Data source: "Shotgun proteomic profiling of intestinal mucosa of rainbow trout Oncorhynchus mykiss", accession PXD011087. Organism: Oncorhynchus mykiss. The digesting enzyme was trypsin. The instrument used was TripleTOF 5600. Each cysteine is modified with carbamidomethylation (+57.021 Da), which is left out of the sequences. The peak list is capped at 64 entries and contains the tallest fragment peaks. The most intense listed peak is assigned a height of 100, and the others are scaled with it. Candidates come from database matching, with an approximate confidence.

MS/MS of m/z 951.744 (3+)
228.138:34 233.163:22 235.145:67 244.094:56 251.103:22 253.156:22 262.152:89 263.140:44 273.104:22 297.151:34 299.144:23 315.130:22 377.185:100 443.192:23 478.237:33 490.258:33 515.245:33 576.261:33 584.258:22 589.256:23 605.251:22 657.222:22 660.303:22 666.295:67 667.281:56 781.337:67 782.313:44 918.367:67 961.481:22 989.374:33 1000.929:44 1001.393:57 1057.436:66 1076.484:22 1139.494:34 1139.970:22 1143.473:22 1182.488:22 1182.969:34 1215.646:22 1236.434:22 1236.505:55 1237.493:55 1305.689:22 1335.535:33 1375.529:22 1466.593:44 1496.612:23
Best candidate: YVNLSYIGEGAYGMVCSAHDGMTDSR
Chance of being right: 90%
Modified residues: only the fixed ones | Formula: C120H181N33O42S3 | Bonds covered: 9 of 25 | Species: Oncorhynchus mykiss | Neutral mass: 2852.210 Da | Order not fixed by the main ion series: Y1-V2, S5-Y6, I7-G13, V15-A18, H19-D20, G21-D24, S25-R26
Ion assignments: a2+ = 235.145 | internal GEG = 244.094 | y2+ = 262.152 | b2+ = 263.140 | internal GEGA = 315.130 | b3+ = 377.185 | b4+ = 490.258 | y6+ = 666.295 | y8+ = 918.367 | y20++ = 1057.436 | y22++ = 1182.488 | y12+ = 1335.535 | y13+ = 1466.593